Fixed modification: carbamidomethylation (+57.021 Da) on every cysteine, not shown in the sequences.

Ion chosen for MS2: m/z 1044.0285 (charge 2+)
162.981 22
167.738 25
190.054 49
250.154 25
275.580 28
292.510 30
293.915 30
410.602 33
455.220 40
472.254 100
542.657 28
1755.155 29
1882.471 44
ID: (ac)-M(ox)AGDPLDELVQFLKPEAR
Confidence in the match: possible, 60%
Precursor neutral mass: 2086.042 Da
Fragment annotation: b1 190.054, y4-NH3 455.220, y4 472.254

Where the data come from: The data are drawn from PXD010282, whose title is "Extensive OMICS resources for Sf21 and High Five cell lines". Species in the dataset: Spodoptera frugiperda and Trichoplusia ni. Sample conditions: strain: High Five; material: cells; extract: tryptic peptides, high pH reversed-phase prefractionated; method: MaxQuant Andromeda peak list, HCD FTMS. enzyme=trypsin. Multiply charged fragments may be listed at their singly charged m/z, since the data were charge-deconvoluted.